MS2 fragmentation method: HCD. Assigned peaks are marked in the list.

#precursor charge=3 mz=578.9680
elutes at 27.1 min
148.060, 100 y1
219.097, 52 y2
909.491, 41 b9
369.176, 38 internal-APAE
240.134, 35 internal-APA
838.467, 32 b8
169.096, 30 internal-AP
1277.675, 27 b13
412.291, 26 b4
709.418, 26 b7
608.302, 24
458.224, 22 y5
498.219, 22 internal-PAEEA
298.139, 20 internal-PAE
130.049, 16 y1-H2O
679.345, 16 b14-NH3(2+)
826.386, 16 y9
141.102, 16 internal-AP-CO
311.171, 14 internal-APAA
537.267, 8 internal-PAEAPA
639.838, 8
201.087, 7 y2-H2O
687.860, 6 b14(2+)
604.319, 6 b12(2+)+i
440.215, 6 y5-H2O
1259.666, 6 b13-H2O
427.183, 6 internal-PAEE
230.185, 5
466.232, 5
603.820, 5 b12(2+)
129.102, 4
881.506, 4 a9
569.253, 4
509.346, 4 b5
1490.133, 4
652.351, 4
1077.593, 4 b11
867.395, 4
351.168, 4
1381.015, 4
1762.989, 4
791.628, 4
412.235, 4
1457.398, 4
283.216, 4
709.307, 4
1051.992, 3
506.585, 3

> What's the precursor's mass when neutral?
The m/z less the proton mass (1.00728), all multiplied by 3, is 1733.882 Da.

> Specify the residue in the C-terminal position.
E, glutamate.

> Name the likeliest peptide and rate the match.
KVLAPAEEAPAEAPAAAE 99%

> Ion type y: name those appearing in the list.
y1, y2, y5 and y9.